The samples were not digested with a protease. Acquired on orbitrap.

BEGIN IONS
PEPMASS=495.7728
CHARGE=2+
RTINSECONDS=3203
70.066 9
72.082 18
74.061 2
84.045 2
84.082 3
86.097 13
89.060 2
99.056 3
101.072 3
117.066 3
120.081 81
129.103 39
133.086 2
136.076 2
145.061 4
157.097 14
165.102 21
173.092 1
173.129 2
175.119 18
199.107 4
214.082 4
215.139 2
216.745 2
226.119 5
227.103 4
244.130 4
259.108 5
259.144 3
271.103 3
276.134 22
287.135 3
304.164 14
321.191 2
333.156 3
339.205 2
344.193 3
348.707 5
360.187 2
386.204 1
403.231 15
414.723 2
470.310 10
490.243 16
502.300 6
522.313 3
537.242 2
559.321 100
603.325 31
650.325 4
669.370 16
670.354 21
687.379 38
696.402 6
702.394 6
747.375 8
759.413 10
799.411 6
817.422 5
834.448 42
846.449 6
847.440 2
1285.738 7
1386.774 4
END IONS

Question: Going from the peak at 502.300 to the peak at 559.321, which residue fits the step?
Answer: That is a gap of 57.021, so it matches glycine (G) (residue mass 57.021).

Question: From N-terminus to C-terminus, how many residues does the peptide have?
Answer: 9 residues.

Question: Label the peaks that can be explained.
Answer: {"175.119": "y1 +R", "403.231": "y3 +VE", "502.300": "y4 +V", "559.321": "y5 +G", "344.193": "y6(2+) +Q", "834.448": "y7 +F", "157.097": "b2 +GV", "304.164": "b3 +F", "687.379": "b7", "287.135": "y2-17", "386.204": "y3-17", "817.422": "y7-17", "669.370": "b7-18", "670.354": "b7-17", "129.103": "a2", "276.134": "internal-FQ", "333.156": "internal-FQG", "72.082": "imm(V)", "84.045": "imm(E-18)", "101.072": "imm(Q)", "120.081": "imm(F)"}

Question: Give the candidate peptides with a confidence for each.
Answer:
* GVFQGVVER	0.99

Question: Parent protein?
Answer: Beta-galactosidase-1-like protein (GLB1L, Q6UWU2), residues 447 to 455.

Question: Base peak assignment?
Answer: The peak at m/z 559.321 comes from y5, that is, the last 5 residues (GVVER), charge 1+.

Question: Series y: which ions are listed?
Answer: y1, y3, y4, y5, y6 and y7.